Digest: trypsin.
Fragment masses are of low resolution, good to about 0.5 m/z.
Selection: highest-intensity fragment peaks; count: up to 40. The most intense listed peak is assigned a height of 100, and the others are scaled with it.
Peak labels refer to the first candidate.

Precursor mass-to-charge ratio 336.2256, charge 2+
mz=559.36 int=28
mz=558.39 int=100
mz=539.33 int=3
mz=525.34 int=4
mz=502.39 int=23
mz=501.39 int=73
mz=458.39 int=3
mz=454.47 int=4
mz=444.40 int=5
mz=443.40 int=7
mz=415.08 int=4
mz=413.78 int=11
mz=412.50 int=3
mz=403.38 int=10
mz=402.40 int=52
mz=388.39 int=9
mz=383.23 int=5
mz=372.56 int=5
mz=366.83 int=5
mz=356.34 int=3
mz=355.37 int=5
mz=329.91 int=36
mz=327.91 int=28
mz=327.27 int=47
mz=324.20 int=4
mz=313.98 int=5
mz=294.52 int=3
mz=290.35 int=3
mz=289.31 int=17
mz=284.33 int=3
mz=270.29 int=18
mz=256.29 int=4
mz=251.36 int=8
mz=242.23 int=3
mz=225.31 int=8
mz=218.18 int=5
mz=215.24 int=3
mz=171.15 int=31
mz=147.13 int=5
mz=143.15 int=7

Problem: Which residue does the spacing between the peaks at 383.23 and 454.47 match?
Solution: Here the gap is 71.24, a match for alanine (A) with its residue mass of 71.04.

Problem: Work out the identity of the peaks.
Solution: a2 (143.15) | y1 (147.13) | b2 (171.15) | y2 (218.18) | a3 (242.23) | b3 (270.29) | y3 (289.31) | parent-H2O^2 (327.27) | b4 (383.23) | y4 (402.40) | y4+i (403.38) | b5 (454.47) | y5 (501.39) | y5+i (502.39) | b6 (525.34) | y6 (558.39) | y6+i (559.36)

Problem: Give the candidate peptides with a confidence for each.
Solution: LGVLAAK
How sure: secure, 99%

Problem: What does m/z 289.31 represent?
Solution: mz=289.31; ion=y3; description=the last 3 residues (AAK), charge 1+

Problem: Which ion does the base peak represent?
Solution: At m/z 558.39 the ion is y6, which denotes the last 6 residues (GVLAAK), charge 1+.

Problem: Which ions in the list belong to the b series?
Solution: b2, b3, b4, b5 and b6.